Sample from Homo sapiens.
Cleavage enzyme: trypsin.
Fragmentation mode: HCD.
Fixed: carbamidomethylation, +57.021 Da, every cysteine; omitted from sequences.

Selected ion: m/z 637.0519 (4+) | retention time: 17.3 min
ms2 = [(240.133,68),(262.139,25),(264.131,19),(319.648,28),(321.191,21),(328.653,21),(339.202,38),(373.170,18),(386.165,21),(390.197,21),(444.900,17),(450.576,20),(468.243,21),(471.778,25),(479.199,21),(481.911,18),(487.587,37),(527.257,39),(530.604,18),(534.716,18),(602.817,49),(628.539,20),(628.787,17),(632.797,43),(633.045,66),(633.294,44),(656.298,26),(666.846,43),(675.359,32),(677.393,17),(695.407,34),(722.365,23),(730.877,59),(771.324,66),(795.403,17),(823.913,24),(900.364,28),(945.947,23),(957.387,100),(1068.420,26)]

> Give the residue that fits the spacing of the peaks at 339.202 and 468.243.
The separation is 129.041, consistent with glutamate (E) at residue mass 129.043.

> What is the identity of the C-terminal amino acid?
Lysine, i.e. K.

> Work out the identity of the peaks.
262.139 [y2 +DK], 390.197 [y3 +Q], 527.257 [y4 +H], 264.131 [y4++], 656.298 [y5 +E], 328.653 [y5++], 771.324 [y6 +D], 386.165 [y6++], 900.364 [y7 +E], 957.387 [y8 +G], 479.199 [y8++], 240.133 [b2 +(pyro)-QK], 339.202 [b3 +V], 468.243 [b4 +E], 695.407 [b6 +KV], 602.817 [b10++], 666.846 [b11++ +Q], 444.900 [b11+++], 730.877 [b12++ +Q], 487.587 [b12+++], 373.170 [y3-NH3], 319.648 [y5-H2O++], 1068.420 [y9-NH3], 534.716 [y9-NH3++], 321.191 [b3-H2O], 677.393 [b6-H2O], 471.778 [b8-H2O++], 722.365 [b12-NH3++], 632.797 [parent-NH3++++], 633.045 [parent-NH3++++ isotope], 633.294 [parent-NH3++++ 2nd isotope]

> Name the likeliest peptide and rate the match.
1) (pyro)-QKVEKVKHEDQQQGEDEHQDK, probability 99%

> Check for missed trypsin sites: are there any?
3 in total, after K2, K5 and K7.

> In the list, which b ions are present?
b2, b3, b4, b6, b10, b11 and b12.

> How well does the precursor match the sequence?
The m/z should be 637.0533 in theory, so the error is -2.2 ppm.

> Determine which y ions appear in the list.
y2, y3, y4, y5, y6, y7 and y8.